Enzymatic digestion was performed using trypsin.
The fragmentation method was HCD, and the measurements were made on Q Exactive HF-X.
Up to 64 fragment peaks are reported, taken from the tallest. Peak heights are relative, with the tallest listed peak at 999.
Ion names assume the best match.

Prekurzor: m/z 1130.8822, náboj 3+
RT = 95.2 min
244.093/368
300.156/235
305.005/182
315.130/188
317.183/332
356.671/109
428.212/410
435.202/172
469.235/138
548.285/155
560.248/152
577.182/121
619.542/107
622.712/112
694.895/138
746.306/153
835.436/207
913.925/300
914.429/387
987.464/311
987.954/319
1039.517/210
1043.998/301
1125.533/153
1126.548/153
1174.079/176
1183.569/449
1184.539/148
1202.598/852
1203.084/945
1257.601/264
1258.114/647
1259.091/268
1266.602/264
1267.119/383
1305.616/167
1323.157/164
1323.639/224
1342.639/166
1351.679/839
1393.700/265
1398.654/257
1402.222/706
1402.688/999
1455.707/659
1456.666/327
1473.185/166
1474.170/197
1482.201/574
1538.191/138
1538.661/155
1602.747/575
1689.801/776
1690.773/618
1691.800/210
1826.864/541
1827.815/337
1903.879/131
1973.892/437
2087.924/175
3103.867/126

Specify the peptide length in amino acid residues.
32 residues.

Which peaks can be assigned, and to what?
435.202  y_3 +MER
548.285  y_4 +L
835.436  y_7 +SSL
1039.517  y_9 +GF
1126.548  y_10 +S
1183.569  y_11 +G
1398.654  y_14 +GGT
1455.707  y_15 +G
1602.747  y_16 +F
1689.801  y_17 +S
1826.864  y_18 +H
913.925  y_18++
1973.892  y_19 +F
1043.998  y_20++ +I
1174.079  y_22++ +FL
1202.598  y_23++ +G
1266.602  y_24++ +Q
1323.157  y_25++ +L
1351.679  y_26++ +G
1402.222  y_27++ +T
1482.201  y_28++ +C[Carbamidomethyl]
300.156  b_3 +LAD
428.212  b_4 +Q
746.306  b_7 +C[Carbamidomethyl]TG
987.464  b_9 +LQ
1323.639  y_13-H2O
1257.601  y_24-H2O++
1258.114  y_24-NH3++
1393.700  y_27-NH3++
1473.185  y_28-H2O++
244.093  int(DQ)
315.130  int(ADQ)
914.429  y_18++ 13C

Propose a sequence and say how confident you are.
LADQC[Carbamidomethyl]TGLQGFLIFHSFGGGTGSGFSSLLMER
Reliability: 99%

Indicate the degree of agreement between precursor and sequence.
The expected m/z is 1130.8797, making the error +2.2 ppm.

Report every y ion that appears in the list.
y3, y4, y7, y9, y10, y11, y14, y15, y16, y17, y18, y19, y20, y22, y23, y24, y25, y26, y27 and y28.